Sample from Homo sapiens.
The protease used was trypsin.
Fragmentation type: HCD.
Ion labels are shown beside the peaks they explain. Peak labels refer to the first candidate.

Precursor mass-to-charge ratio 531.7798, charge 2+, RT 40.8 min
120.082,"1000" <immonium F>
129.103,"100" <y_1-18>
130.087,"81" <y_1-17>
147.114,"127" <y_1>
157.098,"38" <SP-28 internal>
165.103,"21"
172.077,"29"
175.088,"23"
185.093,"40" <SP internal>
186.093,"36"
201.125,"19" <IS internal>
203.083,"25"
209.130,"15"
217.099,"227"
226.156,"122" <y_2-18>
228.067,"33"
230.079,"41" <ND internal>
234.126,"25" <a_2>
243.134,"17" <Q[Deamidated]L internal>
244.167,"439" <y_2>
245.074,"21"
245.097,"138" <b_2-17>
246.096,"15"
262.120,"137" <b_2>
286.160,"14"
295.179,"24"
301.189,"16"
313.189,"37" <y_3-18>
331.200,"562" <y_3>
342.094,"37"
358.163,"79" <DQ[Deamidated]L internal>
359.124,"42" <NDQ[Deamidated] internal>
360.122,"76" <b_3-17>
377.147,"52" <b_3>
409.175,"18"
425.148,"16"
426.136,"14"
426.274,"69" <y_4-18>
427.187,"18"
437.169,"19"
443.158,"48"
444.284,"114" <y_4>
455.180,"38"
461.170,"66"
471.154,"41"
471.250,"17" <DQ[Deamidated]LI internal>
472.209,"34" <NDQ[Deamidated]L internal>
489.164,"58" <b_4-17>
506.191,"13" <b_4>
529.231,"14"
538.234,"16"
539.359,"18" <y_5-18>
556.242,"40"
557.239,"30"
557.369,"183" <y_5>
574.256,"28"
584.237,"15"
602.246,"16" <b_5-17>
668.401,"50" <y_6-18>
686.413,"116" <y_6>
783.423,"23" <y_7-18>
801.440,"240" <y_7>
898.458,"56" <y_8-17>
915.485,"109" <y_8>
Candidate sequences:
1. FNDQ[Deamidated]LISPK | 99%
Modifications: deamidation on Q4
Bond coverage: 8 of 8
Species: Homo sapiens
Precursor neutral mass: 1061.545 Da